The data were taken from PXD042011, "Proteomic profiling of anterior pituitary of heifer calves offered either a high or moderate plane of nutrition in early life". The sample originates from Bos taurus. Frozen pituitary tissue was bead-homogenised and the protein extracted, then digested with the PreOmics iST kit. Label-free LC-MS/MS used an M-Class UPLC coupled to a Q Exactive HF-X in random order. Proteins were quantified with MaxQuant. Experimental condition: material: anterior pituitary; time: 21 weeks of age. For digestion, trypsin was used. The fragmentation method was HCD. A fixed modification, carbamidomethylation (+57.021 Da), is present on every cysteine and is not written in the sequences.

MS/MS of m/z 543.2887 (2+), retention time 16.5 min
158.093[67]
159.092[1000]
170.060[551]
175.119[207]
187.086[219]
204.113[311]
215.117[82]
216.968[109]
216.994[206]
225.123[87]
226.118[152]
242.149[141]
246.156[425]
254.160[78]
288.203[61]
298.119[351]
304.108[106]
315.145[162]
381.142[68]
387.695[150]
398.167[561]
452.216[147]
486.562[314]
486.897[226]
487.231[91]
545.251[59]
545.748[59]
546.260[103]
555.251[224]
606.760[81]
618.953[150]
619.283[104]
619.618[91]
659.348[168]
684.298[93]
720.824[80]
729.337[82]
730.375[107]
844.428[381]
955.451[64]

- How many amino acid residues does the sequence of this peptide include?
  9 residues.

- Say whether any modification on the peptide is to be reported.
  No, none to report.

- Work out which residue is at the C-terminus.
  Arginine, i.e. R.

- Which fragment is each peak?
  - y1 +R, 175.119
- y4 +NEQ, 546.260
- y5 +L, 659.348
- y6 +A, 730.375
- y7 +N, 844.428
- b2 +LQ, 242.149
- y1-NH3, 158.093
- y8-NH3, 955.451
- b2-NH3, 225.123

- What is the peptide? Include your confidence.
  LQNALNEQR - 99%

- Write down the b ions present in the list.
  b2.

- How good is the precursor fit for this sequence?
  The m/z calculates to 543.2885, so the error is +0.3 ppm.